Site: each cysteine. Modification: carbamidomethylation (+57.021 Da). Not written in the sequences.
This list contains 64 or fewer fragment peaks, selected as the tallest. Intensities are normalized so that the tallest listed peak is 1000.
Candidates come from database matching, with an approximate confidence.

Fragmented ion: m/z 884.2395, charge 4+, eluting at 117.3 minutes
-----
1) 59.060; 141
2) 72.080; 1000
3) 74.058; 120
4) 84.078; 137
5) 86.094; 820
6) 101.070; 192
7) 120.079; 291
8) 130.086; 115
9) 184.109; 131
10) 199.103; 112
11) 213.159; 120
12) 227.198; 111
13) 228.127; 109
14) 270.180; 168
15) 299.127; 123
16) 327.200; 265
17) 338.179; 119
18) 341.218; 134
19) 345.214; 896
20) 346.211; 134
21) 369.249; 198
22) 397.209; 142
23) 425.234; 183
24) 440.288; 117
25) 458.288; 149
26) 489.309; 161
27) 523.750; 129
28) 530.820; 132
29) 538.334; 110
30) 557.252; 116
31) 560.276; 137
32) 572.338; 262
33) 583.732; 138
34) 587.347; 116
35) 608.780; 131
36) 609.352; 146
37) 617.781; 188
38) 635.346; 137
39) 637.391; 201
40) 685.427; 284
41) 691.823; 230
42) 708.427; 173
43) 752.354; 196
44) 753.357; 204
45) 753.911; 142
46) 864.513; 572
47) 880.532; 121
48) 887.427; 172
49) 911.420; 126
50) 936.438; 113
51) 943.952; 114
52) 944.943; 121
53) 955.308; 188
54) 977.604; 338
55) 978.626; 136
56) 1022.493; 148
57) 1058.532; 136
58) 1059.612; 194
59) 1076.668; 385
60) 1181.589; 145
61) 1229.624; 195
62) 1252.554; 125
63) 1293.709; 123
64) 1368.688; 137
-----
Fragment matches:
V immonium	72.080
L/I immonium	86.094
Q immonium	101.070
F immonium	120.079
y1-17	130.086
int. LV	213.159
b3	270.180
y3-18	327.200
int. QVL	341.218
y3	345.214
b4	369.249
int. APID	397.209
b5	440.288
y5	572.338
int. PIDVIV	637.391
y6	685.427
b9	864.513
b10	977.604
y9	1059.612
b11	1076.668
y23(2+)	1229.624
y11	1293.709
Best match: VGLVAPIDVIVPPGNTGLDPSQTSFFQVLNIPTK
Confidence: fairly confident
Calculated monoisotopic mass: 3532.9181 Da
Precursor error: +3.0 ppm
Matched intensity: 54%
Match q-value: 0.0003
Residues the ladder does not order: V1-L3, P6-V9, P12-T23, S24-F25, F26-V28, N30-I31, P32-K34

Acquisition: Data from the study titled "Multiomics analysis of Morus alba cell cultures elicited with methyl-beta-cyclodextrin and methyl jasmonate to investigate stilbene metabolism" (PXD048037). The sample was sourced from Morus alba. Sample conditions: material: suspension culture cells; extract: total protein, phenol extraction, tryptic digest; time: 72 h. Proteolytic enzyme: trypsin. Tandem mass spectra were obtained on 6550 iFunnel Q-TOF LC/MS by means of CID fragmentation.